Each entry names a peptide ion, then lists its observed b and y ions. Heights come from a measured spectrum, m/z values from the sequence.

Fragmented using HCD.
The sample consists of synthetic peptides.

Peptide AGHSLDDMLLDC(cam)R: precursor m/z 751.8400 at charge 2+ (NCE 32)
175.119,6 y1
266.125,46 b3
335.150,100 y2
353.157,22 b4
450.177,9 y3
466.241,6 b5
563.261,13 y4
581.268,6 b6
619.281,1 y10^2+
676.345,10 y5
687.811,29 y11^2+
696.295,6 b7
716.321,6 y12^2+
807.385,27 y6
827.335,7 b8
922.412,25 y7
940.419,6 b9
1037.439,35 y8
1053.503,2 b10
1150.523,34 y9
1168.530,6 b11
1237.555,62 y10

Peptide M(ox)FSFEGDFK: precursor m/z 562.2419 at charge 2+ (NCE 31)
147.113,20 y1
294.181,87 y2
295.111,39 b2
382.143,11 b3
409.208,6 y3
466.230,33 y4
595.272,30 y5
742.341,38 y6
829.373,100 y7
976.441,23 y8

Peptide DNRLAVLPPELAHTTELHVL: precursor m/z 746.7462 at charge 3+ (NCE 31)
132.102,9 y1
231.170,19 y2
368.229,19 y3
386.178,4 b3
391.730,7 b7^2+
440.256,12 b8^2+
475.259,15 y8^2+
481.313,9 y4
488.782,4 b9^2+
510.777,5 y9^2+
553.304,10 b10^2+
567.319,10 y10^2+
570.299,9 b5
609.846,8 b11^2+
610.356,4 y5
645.364,4 b12^2+
669.368,29 b6
711.404,12 y6
713.894,14 b13^2+
728.893,37 y13^2+
764.418,12 b14^2+
782.452,100 b7
812.451,14 y7
879.463,61 b16^2+
936.005,95 b17^2+
949.510,13 y8
1004.534,12 b18^2+
1020.547,11 y9
1105.600,11 b10
1289.721,9 b12

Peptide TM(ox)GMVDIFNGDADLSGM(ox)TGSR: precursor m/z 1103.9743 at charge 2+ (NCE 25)
319.172,11 y3
437.152,17 b4
536.221,40 b5
624.277,14 y6
651.248,39 b6
711.309,46 y7
764.332,46 b7
824.393,14 y8
911.400,16 b8
979.933,17 y19^2+
1182.505,56 y12
1296.548,58 y13
1443.617,100 y14
1556.701,16 y15
1671.728,20 y16